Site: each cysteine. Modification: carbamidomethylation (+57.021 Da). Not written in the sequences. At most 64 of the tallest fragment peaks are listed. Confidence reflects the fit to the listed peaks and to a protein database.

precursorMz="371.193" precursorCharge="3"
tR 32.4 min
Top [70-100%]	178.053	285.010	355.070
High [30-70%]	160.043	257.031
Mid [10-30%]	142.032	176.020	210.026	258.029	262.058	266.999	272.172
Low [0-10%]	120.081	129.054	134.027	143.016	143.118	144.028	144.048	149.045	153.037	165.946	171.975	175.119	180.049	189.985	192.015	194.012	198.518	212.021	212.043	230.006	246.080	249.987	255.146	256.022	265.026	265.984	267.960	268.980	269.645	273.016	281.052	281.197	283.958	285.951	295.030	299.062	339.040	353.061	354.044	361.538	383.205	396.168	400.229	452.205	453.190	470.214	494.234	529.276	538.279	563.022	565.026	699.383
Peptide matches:
1. QFHGIEQPR: 90%
Calculated monoisotopic mass: 1110.5570 Da
Intensity explained: 10%
Cleavage: one end was not made by the enzyme
Residues whose order the peaks leave open: Q1-H3
What each peak is: 120.081 imm(F), 175.119 y1, 255.146 y2-NH3, 272.172 y2, 383.205 y3-NH3, 396.168 b3-NH3, 400.229 y3, 452.205 b4-H2O, 453.190 b4-NH3, 470.214 b4, 529.276 y4, 699.383 y6

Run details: The sample under study is from Temnothorax nylanderi. Protease: trypsin. Acquisition details: instrument Q Exactive HF, fragmentation HCD.